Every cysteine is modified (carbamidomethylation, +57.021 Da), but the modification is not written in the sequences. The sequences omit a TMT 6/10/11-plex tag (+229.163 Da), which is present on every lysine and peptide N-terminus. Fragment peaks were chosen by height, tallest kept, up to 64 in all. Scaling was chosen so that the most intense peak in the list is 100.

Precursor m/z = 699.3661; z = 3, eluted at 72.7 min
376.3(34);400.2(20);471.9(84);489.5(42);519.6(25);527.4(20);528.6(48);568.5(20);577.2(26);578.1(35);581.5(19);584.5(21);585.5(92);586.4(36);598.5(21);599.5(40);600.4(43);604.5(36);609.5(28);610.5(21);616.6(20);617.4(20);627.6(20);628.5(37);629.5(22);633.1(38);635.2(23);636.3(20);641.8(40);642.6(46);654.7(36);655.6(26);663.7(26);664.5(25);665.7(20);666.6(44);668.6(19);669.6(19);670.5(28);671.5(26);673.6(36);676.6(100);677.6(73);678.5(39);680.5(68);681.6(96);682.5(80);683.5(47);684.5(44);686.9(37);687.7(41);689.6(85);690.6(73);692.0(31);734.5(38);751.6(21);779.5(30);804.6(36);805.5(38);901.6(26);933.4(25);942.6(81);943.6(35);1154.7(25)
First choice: LVYEAHNCEFDLK (prob. 99%)
Modifications: only the fixed ones
Formula: C89[13C]8H148N20[15N]2O27S
Theoretical neutral mass: 2095.0814 Da
Matched intensity: 26%
Bonds covered: 8 of 12
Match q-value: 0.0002
Observed mass: 2095.076 Da
Order not fixed by the main ion series: V2-E4, N7-E9
Marked peaks: y12+++ (585.5); b6++ (471.9); b6 (942.6); y2 (489.5); b5 (805.5); b4 (734.5); b11++ (804.6); y3 (604.5); b9++ (673.6); b6 isotope (943.6); y7++ (578.1); y1 (376.3); y7 (1154.7); y4 (751.6)

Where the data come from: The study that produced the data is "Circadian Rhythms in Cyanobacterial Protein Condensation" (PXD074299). Source species: Synechococcus elongatus PCC 7942 = FACHB-805. Experimental condition: strain: PCC 7942; time: dawn; extract: soluble supernatant fraction. The digestion used trypsin. Instrument and fragmentation method: Orbitrap Fusion Lumos, CID. Fragment m/z values are accurate only to about 0.5.